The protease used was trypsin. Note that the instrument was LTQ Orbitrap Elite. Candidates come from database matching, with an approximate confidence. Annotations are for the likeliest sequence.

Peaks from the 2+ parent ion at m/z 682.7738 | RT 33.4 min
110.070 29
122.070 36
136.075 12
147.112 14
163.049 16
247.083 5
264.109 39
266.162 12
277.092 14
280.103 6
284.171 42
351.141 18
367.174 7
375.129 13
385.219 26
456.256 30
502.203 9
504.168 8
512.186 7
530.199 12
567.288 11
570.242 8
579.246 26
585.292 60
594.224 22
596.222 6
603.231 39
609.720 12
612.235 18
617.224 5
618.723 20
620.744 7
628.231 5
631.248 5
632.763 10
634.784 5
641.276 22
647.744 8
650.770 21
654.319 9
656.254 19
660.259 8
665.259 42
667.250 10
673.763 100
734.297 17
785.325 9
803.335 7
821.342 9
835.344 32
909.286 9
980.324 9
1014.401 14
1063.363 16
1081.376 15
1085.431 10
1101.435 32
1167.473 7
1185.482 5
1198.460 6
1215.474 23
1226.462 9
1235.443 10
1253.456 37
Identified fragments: 110.070 = imm H; 136.075 = imm Y; 147.112 = y1; 266.162 = y2-H2O; 280.103 = b2; 284.171 = y2; 385.219 = y3; 456.256 = y4; 502.203 = a4; 512.186 = b4-H2O; 530.199 = b4; 567.288 = y5-H2O; 585.292 = y5; 609.720 = b10++; 631.248 = b5; 673.763 = precursor-H2O++; 734.297 = y6; 835.344 = y7; 909.286 = b7; 980.324 = b8; 1063.363 = b9-H2O; 1081.376 = b9; 1085.431 = y9
Matches:
- [Formyl]-HNSYTC[Methylthio]EATHK (good)
Precursor error: +3.3 ppm; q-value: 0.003; Residues whose order the peaks leave open: H1-N2, S3-Y4